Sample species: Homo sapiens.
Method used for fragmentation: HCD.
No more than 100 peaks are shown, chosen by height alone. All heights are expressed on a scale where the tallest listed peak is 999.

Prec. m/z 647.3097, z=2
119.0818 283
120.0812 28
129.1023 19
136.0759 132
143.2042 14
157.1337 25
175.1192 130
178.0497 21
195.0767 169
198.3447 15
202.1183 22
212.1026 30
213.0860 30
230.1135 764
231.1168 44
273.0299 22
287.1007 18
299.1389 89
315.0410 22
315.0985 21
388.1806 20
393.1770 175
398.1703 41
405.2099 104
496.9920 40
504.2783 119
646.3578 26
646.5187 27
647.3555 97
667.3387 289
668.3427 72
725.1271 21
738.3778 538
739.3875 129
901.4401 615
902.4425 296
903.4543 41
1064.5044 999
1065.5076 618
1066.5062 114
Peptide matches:
  TQYYAYVTER, probability 99%
Modified residues: none | Calculated monoisotopic mass: 1292.6037 Da | Mass error: +0.9 ppm | Cleavages seen: 7 of 9 | Protein: Probable ATP-dependent RNA helicase DDX6 (DDX6, P26196) | Taxon: Homo sapiens | Order not fixed by the main ion series: T1-Q2, T8-E9
Identified fragments:
- y1+, 175.1192
- y3+, 405.2099
- y4+, 504.2783
- y5+, 667.3387
- y6+, 738.3778
- y7+, 901.4401
- y8+, 1064.5044
- b2+, 230.1135
- b3+, 393.1770
- y3-NH3+, 388.1806
- b2-H2O+, 212.1026
- b2-NH3+, 213.0860
- a2+, 202.1183
- internal YYA, 398.1703
- Imm-Y, 136.0759
- b2+ M+1, 231.1168
- y5+ M+1, 668.3427
- y6+ M+1, 739.3875
- y7+ M+1, 902.4425
- y8+ M+1, 1065.5076
- y8+ M+2, 1066.5062